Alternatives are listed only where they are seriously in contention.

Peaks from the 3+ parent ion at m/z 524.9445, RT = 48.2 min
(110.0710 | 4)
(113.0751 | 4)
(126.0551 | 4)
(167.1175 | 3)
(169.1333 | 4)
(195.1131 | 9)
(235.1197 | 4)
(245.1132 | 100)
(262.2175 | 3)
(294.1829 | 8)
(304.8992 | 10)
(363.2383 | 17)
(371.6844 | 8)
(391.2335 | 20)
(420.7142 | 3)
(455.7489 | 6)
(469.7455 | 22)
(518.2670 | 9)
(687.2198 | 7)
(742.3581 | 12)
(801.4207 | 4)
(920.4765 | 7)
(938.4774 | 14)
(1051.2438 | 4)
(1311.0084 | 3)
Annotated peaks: 110.0710 immonium H, 167.1175 int PP-CO, 195.1131 int PP, 235.1197 b2, 245.1132 y2, 294.1829 int PVP, 371.6844 b7^2, 391.2335 int PVPP, 469.7455 b9^2, 518.2670 b10^2, 742.3581 b7, 920.4765 b9-H2O, 938.4774 b9
Top candidate: HPEGAHLPVPPPVPE (0.90)
Modifications: none
Monoisotopic mass: 1571.8096 Da
Cleavages seen: 5 of 14
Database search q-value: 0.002
Protein match: Pupal cuticle protein Edg-78E (HERILL_LOCUS13156, A0A7R8V1D0)
Protein's organism: Hermetia illucens
Observed mass: 1571.812 Da
Stretches of unproven order: H1-P2, E3-L7, P8-V9, P11-V13, P14-E15

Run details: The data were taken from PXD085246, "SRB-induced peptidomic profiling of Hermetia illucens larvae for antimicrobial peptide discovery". The material is from Hermetia illucens. Experimental condition: material: whole larvae; time: fifth-instar larvae, 24 h after challenge; treatment: untreated control; extract: 8 M urea lysate, ultrafiltration filtrate (peptides). Was there a digestion step? No, the peptides were measured without protease treatment. MS instrument: Q Exactive HF-X | fragmentation: HCD.